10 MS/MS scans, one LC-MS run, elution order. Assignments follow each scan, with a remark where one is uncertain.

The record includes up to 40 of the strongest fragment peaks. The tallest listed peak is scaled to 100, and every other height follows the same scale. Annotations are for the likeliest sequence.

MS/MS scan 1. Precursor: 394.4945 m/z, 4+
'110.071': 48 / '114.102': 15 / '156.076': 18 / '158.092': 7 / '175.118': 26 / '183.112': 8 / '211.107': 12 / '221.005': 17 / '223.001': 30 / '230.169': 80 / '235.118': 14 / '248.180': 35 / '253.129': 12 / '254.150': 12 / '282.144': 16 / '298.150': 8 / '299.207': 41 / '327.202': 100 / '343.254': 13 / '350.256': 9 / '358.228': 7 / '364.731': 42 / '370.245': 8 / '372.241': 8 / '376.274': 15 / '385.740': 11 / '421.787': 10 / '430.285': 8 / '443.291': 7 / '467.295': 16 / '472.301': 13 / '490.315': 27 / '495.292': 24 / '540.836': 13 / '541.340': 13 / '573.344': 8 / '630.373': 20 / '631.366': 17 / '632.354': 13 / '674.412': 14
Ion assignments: nothing assigned
Possible sequences: none found

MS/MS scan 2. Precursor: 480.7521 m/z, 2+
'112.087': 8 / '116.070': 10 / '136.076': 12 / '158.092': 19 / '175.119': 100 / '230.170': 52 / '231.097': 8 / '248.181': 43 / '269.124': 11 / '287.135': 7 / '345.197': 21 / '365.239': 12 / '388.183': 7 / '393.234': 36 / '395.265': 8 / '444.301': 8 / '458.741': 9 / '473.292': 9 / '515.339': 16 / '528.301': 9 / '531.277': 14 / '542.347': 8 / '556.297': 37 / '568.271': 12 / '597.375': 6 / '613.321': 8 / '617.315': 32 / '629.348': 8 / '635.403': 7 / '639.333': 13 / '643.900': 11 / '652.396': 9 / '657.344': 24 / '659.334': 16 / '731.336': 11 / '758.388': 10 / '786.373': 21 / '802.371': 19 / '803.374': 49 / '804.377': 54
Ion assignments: nothing assigned
Possible sequences: unassigned

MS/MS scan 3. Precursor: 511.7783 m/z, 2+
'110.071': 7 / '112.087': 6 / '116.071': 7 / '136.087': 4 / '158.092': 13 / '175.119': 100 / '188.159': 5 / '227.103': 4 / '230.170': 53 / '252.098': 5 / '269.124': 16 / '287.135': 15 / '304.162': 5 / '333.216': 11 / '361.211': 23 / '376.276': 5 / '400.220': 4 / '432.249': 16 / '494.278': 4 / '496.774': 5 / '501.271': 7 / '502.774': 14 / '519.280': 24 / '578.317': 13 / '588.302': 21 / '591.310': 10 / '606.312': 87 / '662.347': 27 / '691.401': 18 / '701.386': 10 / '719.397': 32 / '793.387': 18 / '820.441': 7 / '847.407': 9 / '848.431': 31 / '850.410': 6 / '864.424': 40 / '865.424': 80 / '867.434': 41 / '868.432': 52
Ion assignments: 112.087 immonium R-NH3, 158.092 y(1)-NH3, 175.119 y(1), 230.170 intact tag, 287.135 y(2)-NH3, 304.162 y(2), 333.216 a(1), 361.211 b(1), 400.220 y(3)-NH3, 502.774 p-H2O++, 578.317 a(4), 588.302 b(4)-H2O, 606.312 b(4), 662.347 y(6), 691.401 a(5), 701.386 b(5)-H2O, 719.397 b(5), 820.441 a(6), 848.431 b(6)
Possible sequences:
1. [TMT6plex]-MSSAIER (0.30)

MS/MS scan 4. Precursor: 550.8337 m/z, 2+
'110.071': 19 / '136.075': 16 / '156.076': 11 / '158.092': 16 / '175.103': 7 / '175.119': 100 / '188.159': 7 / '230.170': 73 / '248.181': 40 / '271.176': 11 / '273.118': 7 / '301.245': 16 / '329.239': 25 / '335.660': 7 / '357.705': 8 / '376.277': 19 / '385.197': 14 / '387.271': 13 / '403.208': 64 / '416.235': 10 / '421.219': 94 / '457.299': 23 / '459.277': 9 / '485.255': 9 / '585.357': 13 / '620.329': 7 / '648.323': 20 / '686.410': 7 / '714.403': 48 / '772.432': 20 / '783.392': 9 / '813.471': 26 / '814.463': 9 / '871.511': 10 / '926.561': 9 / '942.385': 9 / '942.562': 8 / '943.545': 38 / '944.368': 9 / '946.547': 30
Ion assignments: 158.092 y(1)-NH3, 175.119 y(1), 230.170 intact tag, 271.176 y(2)-NH3, 301.245 a(1), 329.239 b(1), 387.271 y(3), 457.299 b(2), 585.357 b(3), 686.410 a(4), 714.403 b(4), 772.432 y(6), 813.471 b(5), 926.561 b(6)
Possible sequences:
1. [TMT6plex]-VQQEVLR (0.80)

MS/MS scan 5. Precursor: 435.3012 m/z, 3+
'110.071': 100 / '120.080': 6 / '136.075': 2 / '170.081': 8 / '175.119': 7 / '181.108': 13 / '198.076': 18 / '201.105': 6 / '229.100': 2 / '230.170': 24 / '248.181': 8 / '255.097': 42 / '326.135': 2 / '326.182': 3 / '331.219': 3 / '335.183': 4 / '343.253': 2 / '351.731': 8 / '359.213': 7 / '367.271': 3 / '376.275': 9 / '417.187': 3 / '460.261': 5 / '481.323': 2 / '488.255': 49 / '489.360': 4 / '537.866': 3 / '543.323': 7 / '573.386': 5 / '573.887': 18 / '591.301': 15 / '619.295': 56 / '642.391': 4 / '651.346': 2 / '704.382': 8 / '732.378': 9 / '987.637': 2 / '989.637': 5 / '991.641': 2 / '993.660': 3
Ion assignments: nothing assigned
Possible sequences: unassigned

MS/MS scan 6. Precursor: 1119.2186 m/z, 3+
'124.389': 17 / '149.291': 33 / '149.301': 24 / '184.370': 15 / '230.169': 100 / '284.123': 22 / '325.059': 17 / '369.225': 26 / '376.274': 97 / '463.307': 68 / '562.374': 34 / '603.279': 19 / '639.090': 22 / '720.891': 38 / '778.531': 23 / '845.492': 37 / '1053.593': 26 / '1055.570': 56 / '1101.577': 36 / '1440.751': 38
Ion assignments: nothing assigned
Possible sequences: unknown

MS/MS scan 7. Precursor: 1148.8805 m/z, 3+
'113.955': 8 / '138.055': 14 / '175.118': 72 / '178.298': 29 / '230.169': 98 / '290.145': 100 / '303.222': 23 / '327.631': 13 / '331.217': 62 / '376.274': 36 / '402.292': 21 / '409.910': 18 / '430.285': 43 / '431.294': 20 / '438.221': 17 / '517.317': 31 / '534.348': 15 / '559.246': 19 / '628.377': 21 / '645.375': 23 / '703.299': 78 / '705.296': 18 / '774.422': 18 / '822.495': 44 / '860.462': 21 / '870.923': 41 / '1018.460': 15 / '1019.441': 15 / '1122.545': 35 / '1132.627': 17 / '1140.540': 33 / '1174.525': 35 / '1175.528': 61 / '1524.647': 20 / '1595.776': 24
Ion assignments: nothing assigned
Possible sequences: unknown
A peptide near this m/z would explain some peaks: [TMT6plex]-TVSQQSFDGVSLDSGGPDDR (2+, m/z 1148.54): 175.118 y(1), 290.145 y(2), 430.285 b(2), 517.317 b(3), 559.246 y(5), 645.375 b(4), 703.299 y(7), 860.462 b(6)

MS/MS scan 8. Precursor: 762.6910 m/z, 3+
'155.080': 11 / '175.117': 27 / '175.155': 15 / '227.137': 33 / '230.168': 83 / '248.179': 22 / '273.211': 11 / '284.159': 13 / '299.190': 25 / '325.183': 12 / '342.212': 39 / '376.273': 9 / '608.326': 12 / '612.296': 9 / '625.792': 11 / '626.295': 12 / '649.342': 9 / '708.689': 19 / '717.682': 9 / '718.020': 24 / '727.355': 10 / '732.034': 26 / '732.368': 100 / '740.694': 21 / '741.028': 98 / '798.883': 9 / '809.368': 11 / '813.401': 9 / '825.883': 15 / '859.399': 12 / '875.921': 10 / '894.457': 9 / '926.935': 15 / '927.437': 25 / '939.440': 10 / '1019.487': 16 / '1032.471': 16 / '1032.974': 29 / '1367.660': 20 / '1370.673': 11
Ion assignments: nothing assigned
Possible sequences: unknown

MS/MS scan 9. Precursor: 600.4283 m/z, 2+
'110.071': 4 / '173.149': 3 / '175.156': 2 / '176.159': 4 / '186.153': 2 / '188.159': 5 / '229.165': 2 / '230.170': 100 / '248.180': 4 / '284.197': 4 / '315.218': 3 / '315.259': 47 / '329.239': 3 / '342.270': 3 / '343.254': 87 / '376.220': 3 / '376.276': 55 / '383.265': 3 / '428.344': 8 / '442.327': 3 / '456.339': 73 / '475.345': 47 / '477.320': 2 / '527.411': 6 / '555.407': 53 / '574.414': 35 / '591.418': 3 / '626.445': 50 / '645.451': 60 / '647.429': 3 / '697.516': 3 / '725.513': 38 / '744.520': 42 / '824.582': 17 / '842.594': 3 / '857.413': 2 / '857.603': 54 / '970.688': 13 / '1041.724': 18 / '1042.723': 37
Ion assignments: 230.170 intact tag, 284.197 int LVA, 315.259 a(1), 343.254 b(1), 376.276 y(1), 383.265 int LVAV, 428.344 a(2), 456.339 b(2), 475.345 y(2), 527.411 a(3), 555.407 b(3), 574.414 y(3), 591.418 p-H2O++, 626.445 b(4), 645.451 y(4), 697.516 a(5), 725.513 b(5), 744.520 y(5), 824.582 b(6), 857.603 y(6)
Possible sequences:
1. [TMT6plex]-ILVAVVK[TMT6plex] (0.90)
PTMs: a TMT 6/10/11-plex tag on the N-terminus and a TMT 6/10/11-plex tag on K7; Theoretical neutral mass: 1198.8419 Da; Mass error: +0.1 ppm

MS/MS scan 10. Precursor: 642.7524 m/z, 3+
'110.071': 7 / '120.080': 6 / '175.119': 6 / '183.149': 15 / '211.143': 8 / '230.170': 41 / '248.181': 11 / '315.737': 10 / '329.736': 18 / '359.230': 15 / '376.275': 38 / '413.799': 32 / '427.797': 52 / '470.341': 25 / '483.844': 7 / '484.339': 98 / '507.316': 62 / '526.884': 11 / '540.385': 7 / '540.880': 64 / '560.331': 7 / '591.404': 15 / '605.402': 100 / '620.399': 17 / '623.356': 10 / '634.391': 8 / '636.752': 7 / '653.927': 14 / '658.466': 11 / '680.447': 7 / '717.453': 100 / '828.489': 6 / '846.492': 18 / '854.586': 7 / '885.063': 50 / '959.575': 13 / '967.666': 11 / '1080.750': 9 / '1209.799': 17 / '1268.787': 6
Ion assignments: nothing assigned
Possible sequences: not identified

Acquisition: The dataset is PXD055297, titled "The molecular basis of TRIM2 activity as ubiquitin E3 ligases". The study covers Homo sapiens and Mus musculus. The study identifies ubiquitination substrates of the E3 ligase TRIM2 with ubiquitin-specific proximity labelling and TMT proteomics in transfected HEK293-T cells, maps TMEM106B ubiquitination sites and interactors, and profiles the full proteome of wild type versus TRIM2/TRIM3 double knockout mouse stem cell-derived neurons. The sample: method: TMT isobaric labelling, high pH reversed-phase fractionation, nanoLC-MS/MS DDA; fraction: fraction 7. The digestion used trypsin. Fragmentation mode: HCD.